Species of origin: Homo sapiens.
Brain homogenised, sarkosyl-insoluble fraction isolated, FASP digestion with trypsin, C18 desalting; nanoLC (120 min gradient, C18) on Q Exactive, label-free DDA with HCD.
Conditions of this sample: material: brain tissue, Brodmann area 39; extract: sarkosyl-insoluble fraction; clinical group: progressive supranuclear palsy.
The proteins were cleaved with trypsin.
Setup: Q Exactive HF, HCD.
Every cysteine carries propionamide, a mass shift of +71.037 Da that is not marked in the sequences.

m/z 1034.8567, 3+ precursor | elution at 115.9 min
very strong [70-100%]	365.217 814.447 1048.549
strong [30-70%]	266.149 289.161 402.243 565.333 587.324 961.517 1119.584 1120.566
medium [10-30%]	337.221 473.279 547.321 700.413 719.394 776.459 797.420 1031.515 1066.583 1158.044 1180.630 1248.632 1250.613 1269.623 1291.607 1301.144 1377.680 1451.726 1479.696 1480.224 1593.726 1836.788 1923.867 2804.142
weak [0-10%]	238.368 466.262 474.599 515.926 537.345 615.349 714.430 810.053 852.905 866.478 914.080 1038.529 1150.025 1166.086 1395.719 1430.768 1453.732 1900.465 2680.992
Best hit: TVPPAVPGVTFLSGGQSEEEASFNLNAINR at M+1, probability 0.85
Modifications: none; Elemental formula: C136H213N37O46; Monoisotopic mass: 3100.5465 Da; Backbone bonds with an ion: 15 of 29; Taxon: Homo sapiens; Neutral mass: 3101.548 Da (M+1 peak); Order not fixed by the main ion series: T1-A5, P7-F11, L12-Q16, S17-E18, N29-R30
Interpreted peaks:
365.217 → internal VPPA
1048.549 → y9
814.447 → y7
1119.584 → y10
587.324 → y5
565.333 → b6
961.517 → y8
402.243 → y3
289.161 → y2
266.149 → internal PPA
473.279 → y4
1377.680 → y12
1248.632 → y11
1031.515 → y9-17
1593.726 → y14
700.413 → y6
547.321 → b6-18
1066.583 → b11
797.420 → y7-17
466.262 → b5
615.349 → internal PGVTFL